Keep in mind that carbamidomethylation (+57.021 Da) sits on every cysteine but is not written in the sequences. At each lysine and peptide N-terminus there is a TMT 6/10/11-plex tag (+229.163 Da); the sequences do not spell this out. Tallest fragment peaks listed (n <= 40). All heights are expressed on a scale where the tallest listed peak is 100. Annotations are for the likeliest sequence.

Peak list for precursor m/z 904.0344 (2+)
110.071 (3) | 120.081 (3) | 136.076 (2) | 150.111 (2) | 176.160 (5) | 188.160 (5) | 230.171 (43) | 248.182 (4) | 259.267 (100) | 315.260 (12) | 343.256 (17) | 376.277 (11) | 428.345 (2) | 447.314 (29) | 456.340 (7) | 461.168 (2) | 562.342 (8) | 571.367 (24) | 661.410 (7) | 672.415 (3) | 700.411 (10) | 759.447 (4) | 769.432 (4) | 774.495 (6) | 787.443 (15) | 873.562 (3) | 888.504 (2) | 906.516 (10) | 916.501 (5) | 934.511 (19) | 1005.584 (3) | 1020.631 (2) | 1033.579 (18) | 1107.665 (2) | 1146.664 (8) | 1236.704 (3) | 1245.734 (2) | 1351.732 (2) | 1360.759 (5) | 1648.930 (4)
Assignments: 376.277 is y1; 447.314 is y2; 562.342 is y3; 661.410 is y4; 774.495 is y5; 873.562 is y6; 1020.631 is y7; 1107.665 is y8; 1236.704 is y9; 1351.732 is y10; 343.256 is b1; 456.340 is b2; 571.367 is b3; 700.411 is b4; 787.443 is b5; 934.511 is b6; 1033.579 is b7; 1146.664 is b8; 1245.734 is b9; 1360.759 is b10; 769.432 is b5-H2O; 916.501 is b6-H2O; 315.260 is a1; 428.345 is a2; 672.415 is a4; 759.447 is a5; 906.516 is a6; 1005.584 is a7; 120.081 is imm F; 230.171 is whole tag
Top hit: LLDESFVIVDAK
Estimated probability: 99%
Chemical formula: C78[13C]8H141N15[15N]2O24
Protein match: N-acetyl-gamma-glutamyl-phosphate reductase (argC, P23715)
Protein positions: 166-177
Taxon: Bacillus subtilis
Neutral mass: 1806.054 Da

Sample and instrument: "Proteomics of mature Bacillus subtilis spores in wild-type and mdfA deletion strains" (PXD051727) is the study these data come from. Material from Bacillus subtilis PY79 was analysed. Experimental condition: strain: PY79; material: mature spores; extract: high pH reversed-phase peptide fraction; fraction: 4. The digestion used trypsin. Instrument: Orbitrap Fusion.